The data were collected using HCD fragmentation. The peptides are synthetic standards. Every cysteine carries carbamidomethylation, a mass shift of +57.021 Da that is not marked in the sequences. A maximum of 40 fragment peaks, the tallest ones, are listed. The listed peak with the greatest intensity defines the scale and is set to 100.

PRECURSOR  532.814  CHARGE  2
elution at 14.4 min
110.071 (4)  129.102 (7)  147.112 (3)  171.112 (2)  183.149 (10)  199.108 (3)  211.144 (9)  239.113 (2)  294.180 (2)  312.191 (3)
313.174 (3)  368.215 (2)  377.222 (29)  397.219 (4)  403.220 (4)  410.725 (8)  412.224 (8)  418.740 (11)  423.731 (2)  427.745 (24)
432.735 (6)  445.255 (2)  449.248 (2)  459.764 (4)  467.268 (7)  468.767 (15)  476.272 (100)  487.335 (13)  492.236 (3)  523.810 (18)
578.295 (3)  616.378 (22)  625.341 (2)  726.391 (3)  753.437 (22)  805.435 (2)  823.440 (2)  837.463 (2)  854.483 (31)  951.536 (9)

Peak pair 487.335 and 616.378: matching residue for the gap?
Spacing 129.043 -> glutamate (E), residue mass 129.043.

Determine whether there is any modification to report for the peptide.
None to report.

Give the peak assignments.
110.07 imm. H; 129.10 y1-H2O; 147.11 y1; 171.11 int(PT-CO); 183.15 a2; 199.11 int(PT); 211.14 b2; 239.11 int(TH); 294.18 b3-H2O; 312.19 b3; 368.22 y6-H2O++; 377.22 y6++; 403.22 b7++; 418.74 y7-H2O++; 427.75 y7++; 449.25 b4; 459.76 b8++; 467.27 y8-H2O++; 476.27 y8++; 487.34 y4; 523.81 precursor-H2O++; 578.30 b5; 616.38 y5; 753.44 y6; 805.44 b7; 837.46 y7-NH3; 854.48 y7; 951.54 y8

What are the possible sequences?
  LPTHEARLK (0.99)

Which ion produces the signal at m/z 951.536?
Peak m/z 951.536 -> y8: the last 8 residues (PTHEARLK), charge 1+.

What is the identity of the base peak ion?
Ion y8++ is the peak at m/z 476.272: the last 8 residues (PTHEARLK), charge 2+.

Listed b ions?
b2, b3, b4, b5, b7 and b8.

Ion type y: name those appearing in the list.
y1, y4, y5, y6, y7 and y8.